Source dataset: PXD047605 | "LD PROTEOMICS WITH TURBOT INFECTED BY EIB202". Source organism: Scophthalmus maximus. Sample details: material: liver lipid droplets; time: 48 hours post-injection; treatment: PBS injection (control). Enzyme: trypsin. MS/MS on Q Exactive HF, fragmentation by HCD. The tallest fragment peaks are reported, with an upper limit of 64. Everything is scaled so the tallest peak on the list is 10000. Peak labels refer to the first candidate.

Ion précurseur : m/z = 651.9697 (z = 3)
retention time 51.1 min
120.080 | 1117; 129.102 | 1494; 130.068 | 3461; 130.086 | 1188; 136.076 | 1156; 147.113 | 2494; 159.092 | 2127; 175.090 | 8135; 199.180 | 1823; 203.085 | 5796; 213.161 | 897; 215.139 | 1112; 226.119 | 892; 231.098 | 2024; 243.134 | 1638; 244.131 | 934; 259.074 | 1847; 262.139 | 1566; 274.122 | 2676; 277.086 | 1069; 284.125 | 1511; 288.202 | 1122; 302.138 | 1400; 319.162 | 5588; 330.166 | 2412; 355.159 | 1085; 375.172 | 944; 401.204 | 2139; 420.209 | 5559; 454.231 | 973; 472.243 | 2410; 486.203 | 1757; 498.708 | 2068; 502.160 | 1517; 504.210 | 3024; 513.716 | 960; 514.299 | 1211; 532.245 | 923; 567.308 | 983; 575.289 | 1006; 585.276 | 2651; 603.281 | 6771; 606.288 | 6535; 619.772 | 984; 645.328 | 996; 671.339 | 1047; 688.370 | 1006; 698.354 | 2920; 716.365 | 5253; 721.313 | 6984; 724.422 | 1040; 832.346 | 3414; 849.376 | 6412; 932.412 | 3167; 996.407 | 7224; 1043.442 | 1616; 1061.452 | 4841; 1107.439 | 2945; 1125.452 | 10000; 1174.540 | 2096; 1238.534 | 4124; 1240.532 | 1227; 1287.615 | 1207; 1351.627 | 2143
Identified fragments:
129.102 → y1-H2O
130.086 → y1-NH3
147.113 → y1
159.092 → Imm-W
175.090 → a2
203.085 → b2
213.161 → int. VL
215.139 → int. IE-CO
231.098 → int. TE
243.134 → int. IE
244.131 → y2-H2O
259.074 → int. EM[Oxidation]-H2O
262.139 → y2
274.122 → b3
277.086 → int. EM[Oxidation]
302.138 → y3-NH3
319.162 → y3
330.166 → int. TEV
375.172 → b4
401.204 → int. ATEV
420.209 → y4
486.203 → b5-H2O
498.708 → y8^2
504.210 → b5
575.289 → a6
585.276 → b6-H2O
603.281 → b6
606.288 → y5
619.772 → y10^2
688.370 → a7
698.354 → b7-H2O
716.365 → b7
721.313 → y6
832.346 → y7-NH3
849.376 → y7
932.412 → y8-CH4SO
996.407 → y8
1061.452 → y9-CH4SO
1107.439 → y9-H2O
1125.452 → y9
1174.540 → y10-CH4SO
1238.534 → y10
1287.615 → y11-CH4SO
1351.627 → y11
Call: MAATEVLIEM[Oxidation]QDWTGDK (confidence 99%)
PTMs: oxidation on M10
Formula: C83H132N20O30S2
Mass error: +0.7 ppm
Intensity explained: 84%
Bond coverage: 15 of 16
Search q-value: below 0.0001
Precursor neutral mass: 1952.887 Da
Order not shown by the fragments: M1-A2